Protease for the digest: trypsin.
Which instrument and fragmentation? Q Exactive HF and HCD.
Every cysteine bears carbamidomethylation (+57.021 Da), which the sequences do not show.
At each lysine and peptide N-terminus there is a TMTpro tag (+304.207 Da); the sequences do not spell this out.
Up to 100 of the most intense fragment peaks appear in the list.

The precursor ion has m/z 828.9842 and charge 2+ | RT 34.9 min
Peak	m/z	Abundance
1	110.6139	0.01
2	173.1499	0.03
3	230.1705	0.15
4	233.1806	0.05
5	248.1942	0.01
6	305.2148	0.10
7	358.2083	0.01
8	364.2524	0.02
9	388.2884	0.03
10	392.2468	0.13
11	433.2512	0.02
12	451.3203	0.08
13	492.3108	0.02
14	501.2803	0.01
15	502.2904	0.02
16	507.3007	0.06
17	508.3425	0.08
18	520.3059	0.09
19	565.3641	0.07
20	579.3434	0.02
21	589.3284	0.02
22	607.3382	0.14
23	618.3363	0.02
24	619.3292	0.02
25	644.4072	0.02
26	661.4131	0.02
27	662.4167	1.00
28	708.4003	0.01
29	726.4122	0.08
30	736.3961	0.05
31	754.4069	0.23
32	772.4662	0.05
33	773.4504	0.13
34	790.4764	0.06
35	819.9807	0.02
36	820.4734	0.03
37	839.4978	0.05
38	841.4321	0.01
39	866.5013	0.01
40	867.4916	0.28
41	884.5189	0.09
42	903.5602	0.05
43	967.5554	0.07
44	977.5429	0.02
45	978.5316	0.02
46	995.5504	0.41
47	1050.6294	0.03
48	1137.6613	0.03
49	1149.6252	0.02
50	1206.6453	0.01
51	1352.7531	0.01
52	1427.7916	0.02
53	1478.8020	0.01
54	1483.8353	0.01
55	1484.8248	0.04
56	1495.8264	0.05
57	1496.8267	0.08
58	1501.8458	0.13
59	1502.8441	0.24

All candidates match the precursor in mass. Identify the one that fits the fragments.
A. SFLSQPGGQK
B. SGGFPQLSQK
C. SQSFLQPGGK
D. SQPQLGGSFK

Candidate C. Matched fragment ions of the b and y series: 5 for A, 3 for B, 16 for C and 5 for D.

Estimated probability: 0.99
Fragment ions: 305.2148 = cleaved tag, 364.2524 = a1, 392.2468 = b1, 451.3203 = y1, 492.3108 = a2, 502.2904 = b2-H2O, 508.3425 = y2, 520.3059 = b2, 565.3641 = y3, 579.3434 = a3, 589.3284 = b3-H2O, 607.3382 = b3, 644.4072 = y4-H2O, 662.4167 = y4, 726.4122 = a4, 736.3961 = b4-H2O, 754.4069 = b4, 773.4504 = y5-NH3, 790.4764 = y5, 819.9807 = prec-H2O++, 820.4734 = prec-NH3++, 839.4978 = a5, 867.4916 = b5, 903.5602 = y6, 967.5554 = a6, 977.5429 = b6-H2O, 978.5316 = b6-NH3, 995.5504 = b6, 1050.6294 = y7, 1137.6613 = y8, 1149.6252 = b8, 1206.6453 = b9